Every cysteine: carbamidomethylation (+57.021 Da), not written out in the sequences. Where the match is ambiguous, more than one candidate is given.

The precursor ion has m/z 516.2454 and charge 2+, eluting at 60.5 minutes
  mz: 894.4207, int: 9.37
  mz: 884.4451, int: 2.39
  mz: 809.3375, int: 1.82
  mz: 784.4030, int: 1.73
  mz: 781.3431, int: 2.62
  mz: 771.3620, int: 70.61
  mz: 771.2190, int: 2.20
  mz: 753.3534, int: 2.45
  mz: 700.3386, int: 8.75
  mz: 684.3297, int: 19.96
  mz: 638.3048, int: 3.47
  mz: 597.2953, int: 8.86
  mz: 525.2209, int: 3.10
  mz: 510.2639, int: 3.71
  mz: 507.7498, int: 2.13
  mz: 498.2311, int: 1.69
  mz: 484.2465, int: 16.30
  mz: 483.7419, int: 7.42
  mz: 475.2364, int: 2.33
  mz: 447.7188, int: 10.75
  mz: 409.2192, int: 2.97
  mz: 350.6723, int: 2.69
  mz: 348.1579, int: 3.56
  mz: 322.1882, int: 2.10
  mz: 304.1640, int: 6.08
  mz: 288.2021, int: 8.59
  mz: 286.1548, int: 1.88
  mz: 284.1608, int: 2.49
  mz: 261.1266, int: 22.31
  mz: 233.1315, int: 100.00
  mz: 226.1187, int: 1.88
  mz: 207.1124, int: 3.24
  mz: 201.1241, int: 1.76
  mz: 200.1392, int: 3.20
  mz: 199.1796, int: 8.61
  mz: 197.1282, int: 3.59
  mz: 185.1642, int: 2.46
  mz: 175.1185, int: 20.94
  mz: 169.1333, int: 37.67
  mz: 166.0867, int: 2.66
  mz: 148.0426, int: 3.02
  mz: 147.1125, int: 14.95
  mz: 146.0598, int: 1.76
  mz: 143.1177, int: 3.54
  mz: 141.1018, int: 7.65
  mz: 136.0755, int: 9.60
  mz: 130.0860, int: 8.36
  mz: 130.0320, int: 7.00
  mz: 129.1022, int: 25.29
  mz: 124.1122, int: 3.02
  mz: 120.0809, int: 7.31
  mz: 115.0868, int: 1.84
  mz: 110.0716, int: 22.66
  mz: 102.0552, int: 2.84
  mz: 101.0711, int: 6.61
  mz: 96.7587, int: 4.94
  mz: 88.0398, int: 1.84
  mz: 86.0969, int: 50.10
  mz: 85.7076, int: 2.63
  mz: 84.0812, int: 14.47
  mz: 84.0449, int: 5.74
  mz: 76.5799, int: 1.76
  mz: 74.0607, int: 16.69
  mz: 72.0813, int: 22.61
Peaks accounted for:
m/z 74.0607: immonium T
m/z 86.0969: immonium L/I
m/z 120.0809: immonium F
m/z 175.1185: y1
m/z 197.1282: b2-CH4SO
m/z 201.1241: IS internal
m/z 233.1315: a2
m/z 261.1266: b2
m/z 284.1608: b3-CH4SO
m/z 322.1882: y2
m/z 348.1579: b3
m/z 409.2192: y3
m/z 484.2465: precursor-CH4SO²⁺
m/z 510.2639: y4
m/z 597.2953: y5
m/z 684.3297: y6
m/z 753.3534: y7-H2O
m/z 771.3620: y7
m/z 884.4451: y8
Candidates, best first:
1. M(ox)ISSSTSFR	firm, 99%
Monoisotopic mass: 1030.4753 Da; Intensity explained: 54%; Cleavages seen: 8 of 8; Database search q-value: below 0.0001; Source protein: Uncharacterized protein (TRIADDRAFT_60571, B3S8K5); Precursor neutral mass: 1030.476 Da; Residues the ladder does not order: none

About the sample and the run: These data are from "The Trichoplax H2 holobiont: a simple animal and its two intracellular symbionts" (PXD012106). The biological source of the sample is Trichoplax sp. H2. Experimental condition: material: whole animals. The proteins had been digested by trypsin. How were the spectra acquired? On Q Exactive, using HCD.